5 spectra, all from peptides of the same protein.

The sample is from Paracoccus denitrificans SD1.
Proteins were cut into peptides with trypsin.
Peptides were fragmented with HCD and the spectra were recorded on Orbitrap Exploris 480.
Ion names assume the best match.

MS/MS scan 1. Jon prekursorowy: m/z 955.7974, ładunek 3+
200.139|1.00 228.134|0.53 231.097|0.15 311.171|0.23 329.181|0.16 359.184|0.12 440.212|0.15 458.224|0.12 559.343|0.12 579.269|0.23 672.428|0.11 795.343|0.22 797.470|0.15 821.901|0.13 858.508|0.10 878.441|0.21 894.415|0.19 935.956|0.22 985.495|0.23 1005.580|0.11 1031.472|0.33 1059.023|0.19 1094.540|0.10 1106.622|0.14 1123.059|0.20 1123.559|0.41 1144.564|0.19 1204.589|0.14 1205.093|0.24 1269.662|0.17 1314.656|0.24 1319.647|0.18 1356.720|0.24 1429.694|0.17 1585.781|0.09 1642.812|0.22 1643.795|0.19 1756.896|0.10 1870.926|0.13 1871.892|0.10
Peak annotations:
* 579.269 = y4
* 795.343 = y6
* 894.415 = y7
* 1031.472 = y8
* 1144.564 = y9
* 1314.656 = y11
* 1429.694 = y12
* 1585.781 = y14
* 1642.812 = y15
* 821.901 = y15²⁺
* 878.441 = y16²⁺
* 1870.926 = y17
* 935.956 = y17²⁺
* 985.495 = y18²⁺
* 1059.023 = y19²⁺
* 1094.540 = y20²⁺
* 1123.059 = y21²⁺
* 1204.589 = y22²⁺
* 1319.647 = y24²⁺
* 228.134 = b2
* 329.181 = b3
* 458.224 = b4
* 311.171 = b3-H2O
* 440.212 = b4-H2O
* 200.139 = a2
* 231.097 = int(TE)
* 1123.559 = y21²⁺ isotope
* 1205.093 = y22²⁺ isotope
Possible peptides:
#1 NITEYGAFVDLGGVDGLLHVTDM[Oxidation]AWR 98%

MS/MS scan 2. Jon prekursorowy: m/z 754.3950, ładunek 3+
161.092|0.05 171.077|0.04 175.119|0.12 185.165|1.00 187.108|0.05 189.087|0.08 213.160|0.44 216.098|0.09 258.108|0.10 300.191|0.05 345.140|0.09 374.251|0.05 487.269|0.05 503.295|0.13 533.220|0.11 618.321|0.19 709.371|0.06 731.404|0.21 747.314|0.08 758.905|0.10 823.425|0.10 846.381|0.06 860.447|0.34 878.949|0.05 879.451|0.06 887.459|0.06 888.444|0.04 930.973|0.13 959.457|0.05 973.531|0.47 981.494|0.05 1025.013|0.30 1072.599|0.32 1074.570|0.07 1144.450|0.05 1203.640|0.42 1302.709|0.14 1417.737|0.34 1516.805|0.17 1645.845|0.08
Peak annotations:
* 175.119 = y1
* 374.251 = y3
* 503.295 = y4
* 618.321 = y5
* 731.404 = y6
* 860.447 = y7
* 973.531 = y8
* 487.269 = y8²⁺
* 1072.599 = y9
* 1203.640 = y10
* 1302.709 = y11
* 1417.737 = y12
* 709.371 = y12²⁺
* 1516.805 = y13
* 758.905 = y13²⁺
* 1645.845 = y14
* 823.425 = y14²⁺
* 887.459 = y15²⁺
* 930.973 = y16²⁺
* 981.494 = y17²⁺
* 1025.013 = y18²⁺
* 213.160 = b2
* 300.191 = b3
* 878.949 = y15-NH3²⁺
* 185.165 = a2
* 161.092 = int(ST-CO)
* 171.077 = int(ST-H2O)
* 187.108 = int(VS)
* 189.087 = int(ST)
* 216.098 = int(SQ)
* 258.108 = int(QE)
* 345.140 = int(SQE)
* 879.451 = y15-NH3²⁺ isotope
Possible peptides:
#1 IVSTSQEVDVMVLEIDEAKR 99%

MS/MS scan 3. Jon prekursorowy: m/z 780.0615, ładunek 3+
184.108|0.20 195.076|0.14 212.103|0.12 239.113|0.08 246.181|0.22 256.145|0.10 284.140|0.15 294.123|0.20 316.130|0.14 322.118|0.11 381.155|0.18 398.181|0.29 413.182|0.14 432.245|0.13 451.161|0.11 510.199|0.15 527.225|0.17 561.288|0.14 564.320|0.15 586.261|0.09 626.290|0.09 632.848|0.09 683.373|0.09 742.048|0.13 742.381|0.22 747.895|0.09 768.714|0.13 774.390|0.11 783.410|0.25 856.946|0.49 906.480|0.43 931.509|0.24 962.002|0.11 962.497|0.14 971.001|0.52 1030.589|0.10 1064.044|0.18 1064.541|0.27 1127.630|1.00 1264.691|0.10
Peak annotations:
* 246.181 = y2
* 432.245 = y4
* 561.288 = y5
* 931.509 = y9
* 1127.630 = y11
* 564.320 = y11²⁺
* 1264.691 = y12
* 632.848 = y12²⁺
* 683.373 = y13²⁺
* 747.895 = y14²⁺
* 783.410 = y15²⁺
* 856.946 = y16²⁺
* 906.480 = y17²⁺
* 971.001 = y18²⁺
* 1064.044 = y19²⁺
* 742.048 = y20³⁺
* 212.103 = b2
* 398.181 = b3
* 527.225 = b4
* 626.290 = b5
* 962.002 = y18-H2O²⁺
* 962.497 = y18-NH3²⁺
* 195.076 = b2-NH3
* 381.155 = b3-NH3
* 510.199 = b4-NH3
* 184.108 = a2
* 774.390 = p-NH3³⁺
* 239.113 = int(TH)
* 256.145 = int(PW-CO)
* 284.140 = int(PW)
* 316.130 = int(WE)
* 413.182 = int(PWE)
* 742.381 = y20³⁺ isotope
* 1064.541 = y19²⁺ isotope
Possible peptides:
#1 NPWEVFAETHPVGTVIEGEVK 99%

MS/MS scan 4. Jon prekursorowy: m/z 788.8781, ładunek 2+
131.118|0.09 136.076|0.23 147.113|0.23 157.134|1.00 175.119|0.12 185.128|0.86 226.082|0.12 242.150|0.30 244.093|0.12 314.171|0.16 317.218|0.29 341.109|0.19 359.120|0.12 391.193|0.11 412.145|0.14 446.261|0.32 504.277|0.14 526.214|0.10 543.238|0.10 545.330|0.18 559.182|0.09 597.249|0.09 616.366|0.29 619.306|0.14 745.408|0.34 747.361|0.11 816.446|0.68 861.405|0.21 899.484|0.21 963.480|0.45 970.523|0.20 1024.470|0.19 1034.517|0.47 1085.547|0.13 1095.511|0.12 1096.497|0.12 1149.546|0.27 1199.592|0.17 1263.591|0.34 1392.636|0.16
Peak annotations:
* 147.113 = y1
* 317.218 = y3
* 446.261 = y4
* 545.330 = y5
* 616.366 = y6
* 745.408 = y7
* 816.446 = y8
* 963.480 = y9
* 1034.517 = y10
* 1149.546 = y11
* 1263.591 = y12
* 1392.636 = y13
* 185.128 = b2
* 314.171 = b3
* 543.238 = b5
* 899.484 = y9-CH4SO
* 970.523 = y10-CH4SO
* 1085.547 = y11-CH4SO
* 1199.592 = y12-CH4SO
* 526.214 = b5-NH3
* 597.249 = b6-NH3
* 157.134 = a2
* 226.082 = int(EN-H2O)
* 244.093 = int(EN)
* 341.109 = int(END-H2O)
* 359.120 = int(END)
Possible peptides:
#1 ALENDAM[Oxidation]AEAVEGIK 99%
Apparently also in the isolation window: IQIVGHTDSTGSAAYNQDLSER (3+), giving y1 175.119, b2 242.150, y3 391.193, y4 504.277, y5 619.306, y6 747.361, y7 861.405, y8 1024.470, y9 1095.511

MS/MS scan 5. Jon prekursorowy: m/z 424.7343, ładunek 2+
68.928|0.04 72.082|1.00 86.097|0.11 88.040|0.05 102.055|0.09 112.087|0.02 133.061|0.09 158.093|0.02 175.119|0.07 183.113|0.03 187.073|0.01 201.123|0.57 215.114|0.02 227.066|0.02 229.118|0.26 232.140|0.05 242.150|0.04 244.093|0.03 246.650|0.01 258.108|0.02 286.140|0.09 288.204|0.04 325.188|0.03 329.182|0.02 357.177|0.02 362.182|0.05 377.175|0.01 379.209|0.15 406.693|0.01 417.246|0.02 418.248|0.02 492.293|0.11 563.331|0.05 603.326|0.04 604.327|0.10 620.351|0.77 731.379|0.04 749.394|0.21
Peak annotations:
* 175.119 = y1
* 232.140 = y2
* 379.209 = y3
* 492.293 = y4
* 246.650 = y4²⁺
* 563.331 = y5
* 620.351 = y6
* 749.394 = y7
* 229.118 = b2
* 286.140 = b3
* 357.177 = b4
* 158.093 = y1-NH3
* 215.114 = y2-NH3
* 362.182 = y3-NH3
* 603.326 = y6-NH3
* 731.379 = y7-H2O
* 201.123 = a2
* 329.182 = a4
* 187.073 = int(EG)
* 242.150 = int(GAI)
* 258.108 = int(EGA)
* 72.082 = immonium V
* 86.097 = immonium L/I
* 102.055 = immonium E
* 112.087 = immonium R-NH3
Possible peptides:
#1 VEGAIFGR 99%

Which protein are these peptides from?
30S ribosomal protein S1 (Pden_3786, A1B8K8).

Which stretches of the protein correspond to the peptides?
VEGAIFGR (125-132), NITEYGAFVDLGGVDGLLHVTDMAWR (218-243), IVSTSQEVDVMVLEIDEAKR (338-357), NPWEVFAETHPVGTVIEGEVK (369-389), ALENDAMAEAVEGIK (452-466).

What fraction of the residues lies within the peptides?
90 of its 571 residues (16%).